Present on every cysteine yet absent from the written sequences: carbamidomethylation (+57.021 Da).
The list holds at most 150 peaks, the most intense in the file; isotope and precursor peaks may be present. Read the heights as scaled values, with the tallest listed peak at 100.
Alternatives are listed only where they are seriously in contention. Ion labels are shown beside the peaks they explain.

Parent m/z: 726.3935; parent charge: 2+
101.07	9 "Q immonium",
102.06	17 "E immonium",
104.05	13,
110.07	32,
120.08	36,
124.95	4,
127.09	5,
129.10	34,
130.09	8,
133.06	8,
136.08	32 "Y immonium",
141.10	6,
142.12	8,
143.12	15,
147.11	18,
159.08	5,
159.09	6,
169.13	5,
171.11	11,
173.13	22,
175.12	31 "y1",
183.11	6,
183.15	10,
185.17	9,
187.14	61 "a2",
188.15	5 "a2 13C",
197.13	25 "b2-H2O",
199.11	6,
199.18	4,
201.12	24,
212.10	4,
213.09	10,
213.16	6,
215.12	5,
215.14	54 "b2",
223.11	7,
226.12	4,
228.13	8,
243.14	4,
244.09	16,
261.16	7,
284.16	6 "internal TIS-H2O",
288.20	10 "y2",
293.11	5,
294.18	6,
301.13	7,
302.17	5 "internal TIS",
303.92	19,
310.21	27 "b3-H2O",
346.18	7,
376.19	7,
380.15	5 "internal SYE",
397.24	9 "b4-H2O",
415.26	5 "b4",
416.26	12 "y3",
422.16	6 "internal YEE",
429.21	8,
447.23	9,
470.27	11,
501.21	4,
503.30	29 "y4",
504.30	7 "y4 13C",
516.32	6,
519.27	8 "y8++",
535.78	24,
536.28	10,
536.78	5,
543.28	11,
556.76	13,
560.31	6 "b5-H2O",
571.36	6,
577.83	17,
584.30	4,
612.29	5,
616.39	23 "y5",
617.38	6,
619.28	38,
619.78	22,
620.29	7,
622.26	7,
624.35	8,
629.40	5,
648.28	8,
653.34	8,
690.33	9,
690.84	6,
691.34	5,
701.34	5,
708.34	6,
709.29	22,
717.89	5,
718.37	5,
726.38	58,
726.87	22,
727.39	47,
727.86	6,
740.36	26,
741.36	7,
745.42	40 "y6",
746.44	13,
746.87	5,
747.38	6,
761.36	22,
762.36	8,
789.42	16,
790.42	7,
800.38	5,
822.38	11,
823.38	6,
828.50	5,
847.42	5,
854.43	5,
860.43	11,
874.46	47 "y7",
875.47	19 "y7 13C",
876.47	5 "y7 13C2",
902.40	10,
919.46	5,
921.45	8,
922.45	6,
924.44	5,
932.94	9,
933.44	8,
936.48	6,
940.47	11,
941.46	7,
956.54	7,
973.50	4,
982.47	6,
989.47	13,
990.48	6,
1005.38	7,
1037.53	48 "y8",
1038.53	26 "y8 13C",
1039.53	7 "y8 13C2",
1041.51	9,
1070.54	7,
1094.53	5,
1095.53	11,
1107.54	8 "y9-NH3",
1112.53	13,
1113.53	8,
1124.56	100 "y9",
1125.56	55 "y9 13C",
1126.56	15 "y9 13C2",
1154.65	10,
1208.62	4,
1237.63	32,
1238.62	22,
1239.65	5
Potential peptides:
#1 LTISYEELSQIR (confidence 99%)
Modifications: none
Monoisotopic mass: 1450.7668 Da
Error: +3.9 ppm
Cleavages seen: 10 of 11
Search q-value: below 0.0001
Source protein: Semaphorin-4G (Sema4g, Q9WUH7)
Neutral mass: 1450.772 Da

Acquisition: The specimen is from Mus musculus. Sample conditions: genotype: wild type; health: healthy. enzyme=trypsin. MS instrument: Q Exactive HF-X | fragmentation: HCD.